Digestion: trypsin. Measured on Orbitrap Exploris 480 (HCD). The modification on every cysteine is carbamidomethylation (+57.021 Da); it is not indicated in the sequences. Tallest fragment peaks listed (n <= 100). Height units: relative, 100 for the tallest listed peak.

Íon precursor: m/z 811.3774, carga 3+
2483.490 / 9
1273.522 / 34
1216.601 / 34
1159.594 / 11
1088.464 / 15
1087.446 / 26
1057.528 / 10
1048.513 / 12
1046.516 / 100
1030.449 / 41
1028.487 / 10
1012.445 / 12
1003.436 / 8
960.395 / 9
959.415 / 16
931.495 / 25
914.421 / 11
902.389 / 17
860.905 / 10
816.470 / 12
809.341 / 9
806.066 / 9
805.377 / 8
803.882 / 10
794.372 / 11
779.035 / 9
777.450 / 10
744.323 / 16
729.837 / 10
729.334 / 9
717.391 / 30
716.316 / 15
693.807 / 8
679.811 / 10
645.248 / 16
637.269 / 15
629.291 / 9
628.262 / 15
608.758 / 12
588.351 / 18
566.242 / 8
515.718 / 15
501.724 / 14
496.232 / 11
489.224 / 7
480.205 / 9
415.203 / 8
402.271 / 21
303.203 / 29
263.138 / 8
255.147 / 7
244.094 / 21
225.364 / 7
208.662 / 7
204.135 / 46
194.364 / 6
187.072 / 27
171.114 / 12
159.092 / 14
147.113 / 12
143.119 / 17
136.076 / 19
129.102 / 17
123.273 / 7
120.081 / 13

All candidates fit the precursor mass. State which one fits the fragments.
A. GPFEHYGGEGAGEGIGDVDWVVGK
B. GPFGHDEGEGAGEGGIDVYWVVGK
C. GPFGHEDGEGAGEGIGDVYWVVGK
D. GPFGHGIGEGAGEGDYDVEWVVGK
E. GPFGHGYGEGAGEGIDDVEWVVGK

Candidate E. The number of matched b and y ions is 6 for A, 6 for B, 6 for C, 9 for D and 23 for E.

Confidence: 99%
Peak labels:
- 147.11: y1
- 204.14: y2
- 303.20: y3
- 402.27: y4
- 588.35: y5
- 717.39: y6
- 816.47: y7
- 931.50: y8
- 1046.52: y9
- 1159.59: y10
- 1216.60: y11
- 496.23: b5
- 716.32: b7
- 902.39: b9
- 959.42: b10
- 480.21: b10^2+
- 1030.45: b11
- 515.72: b11^2+
- 1087.45: b12
- 608.76: b13^2+
- 1273.52: b14
- 637.27: b14^2+
- 693.81: b15^2+
- 129.10: y1-18
- 1028.49: y9-18
- 1012.45: b11-18
- 628.26: b14-18^2+
- 805.38: precursor-18^3+
- 143.12: int. GI-28
- 171.11: int. GI
- 187.07: int. GE
- 244.09: int. GEG
- 120.08: Imm-F
- 136.08: Imm-Y
- 159.09: Imm-W